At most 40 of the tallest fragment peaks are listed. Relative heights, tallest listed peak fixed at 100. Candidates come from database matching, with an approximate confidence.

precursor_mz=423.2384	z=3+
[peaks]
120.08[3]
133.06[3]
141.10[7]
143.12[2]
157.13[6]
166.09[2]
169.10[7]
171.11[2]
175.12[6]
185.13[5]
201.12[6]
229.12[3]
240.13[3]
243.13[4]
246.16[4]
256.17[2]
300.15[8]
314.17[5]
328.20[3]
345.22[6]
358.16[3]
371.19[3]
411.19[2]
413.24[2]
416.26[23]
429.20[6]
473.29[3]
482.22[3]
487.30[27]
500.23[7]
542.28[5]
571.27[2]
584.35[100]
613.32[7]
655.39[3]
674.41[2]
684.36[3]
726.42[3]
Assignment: LADLEAAPAAVAR
Reliability: 99%
Other possibilities: none found
Precursor mass error: +0.1 ppm
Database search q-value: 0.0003
Neutral mass: 1266.693 Da
Interpreted peaks:
584.35 y6
487.30 y5
416.26 y4
300.15 b3
141.10 AP-CO internal
613.32 b6
169.10 AP internal
429.20 ADLE internal
175.12 y1
157.13 a2
345.22 y3
542.28 b5
314.17 LEA internal
185.13 b2
243.13 LE internal
246.16 y2
726.42 y8
655.39 y7
358.16 DLE internal
240.13 AAP internal
684.36 b7
328.20 y7^2+
143.12 AV-CO internal
171.11 AV internal
413.24 b4

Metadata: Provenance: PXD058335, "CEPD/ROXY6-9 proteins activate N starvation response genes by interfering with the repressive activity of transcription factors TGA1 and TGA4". The analysed material came from Arabidopsis thaliana. Sample details: strain: Col-0; material: root; treatment: biotin 150 µM, 1 h; extract: streptavidin pull-down of biotinylated proteins. The proteins underwent trypsin digestion. For these measurements the instrument was Q Exactive HF. Charge deconvolution was applied to those fragments whose charge was readable.